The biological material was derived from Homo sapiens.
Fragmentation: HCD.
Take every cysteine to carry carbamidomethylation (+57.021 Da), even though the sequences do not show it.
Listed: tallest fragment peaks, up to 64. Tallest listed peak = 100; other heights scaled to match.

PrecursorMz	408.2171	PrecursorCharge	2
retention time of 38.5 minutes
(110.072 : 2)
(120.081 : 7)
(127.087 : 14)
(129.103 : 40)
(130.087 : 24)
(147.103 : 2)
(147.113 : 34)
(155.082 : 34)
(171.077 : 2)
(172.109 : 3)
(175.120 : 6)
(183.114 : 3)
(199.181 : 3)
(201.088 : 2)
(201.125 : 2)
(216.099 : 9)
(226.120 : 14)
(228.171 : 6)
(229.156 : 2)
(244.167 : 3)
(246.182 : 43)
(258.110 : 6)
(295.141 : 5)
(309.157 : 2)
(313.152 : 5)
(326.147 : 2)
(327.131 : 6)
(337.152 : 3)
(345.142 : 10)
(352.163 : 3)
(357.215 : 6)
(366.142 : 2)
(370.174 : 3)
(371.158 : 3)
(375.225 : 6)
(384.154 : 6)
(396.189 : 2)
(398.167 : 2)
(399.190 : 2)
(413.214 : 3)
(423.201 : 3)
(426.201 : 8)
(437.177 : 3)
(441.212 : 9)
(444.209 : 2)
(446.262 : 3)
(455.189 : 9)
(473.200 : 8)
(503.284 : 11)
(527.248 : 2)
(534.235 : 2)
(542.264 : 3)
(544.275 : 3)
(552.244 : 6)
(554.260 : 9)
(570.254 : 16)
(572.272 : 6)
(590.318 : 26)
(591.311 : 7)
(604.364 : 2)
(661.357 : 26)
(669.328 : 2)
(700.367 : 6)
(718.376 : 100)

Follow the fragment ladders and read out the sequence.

Precursor (2+) at m/z 408.2171: neutral mass 814.420 Da.

Reading the y ions from the C-terminus, with water plus a proton (19.018) as the start:
y1 147.113: +128.095 = K
y2 246.182: +99.069 = V
y3 375.225: +129.043 = E
y4 446.262: +71.037 = A
y5 503.284: +57.022 = G
y6 590.318: +87.034 = S
y7 661.357: +71.039 = A
y8 718.376: +57.019 = G
Beyond the last y ion, up to the whole peptide (MH+): 97.05 = P

b ladder, read from the N-terminal end, beginning with a proton (1.007):
b2 155.082: +154.075 = a gap (could be G + P, in either order)
b3 226.120: +71.038 = A
b4 313.152: +87.032 = S
b5 370.174: +57.022 = G
b6 441.212: +71.038 = A
b7 570.254: +129.042 = E
b8 669.328: +99.074 = V
Remainder from the last b ion to MH+ minus water: 128.09 = K

For the matched peptide, PGASGAEVK, the calculated mass is 814.418 Da.

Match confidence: 0.99
Matched peaks: a2 (127.087); y1-H2O (129.103); y1-NH3 (130.087); y1 (147.113); b2 (155.082); int AE (201.088); int GAS (216.099); b3 (226.120); y2-H2O (228.171); y2-NH3 (229.156); y2 (246.182); int GAE (258.110); b4-H2O (295.141); b4 (313.152); int SGAE (345.142); b5-H2O (352.163); y3-H2O (357.215); b5 (370.174); y3 (375.225); a6 (413.214); b6-H2O (423.201); b6 (441.212); y4 (446.262); y5 (503.284); b7-H2O (552.244); b7 (570.254); y6 (590.318); y7 (661.357); b8 (669.328); y8-H2O (700.367); y8 (718.376)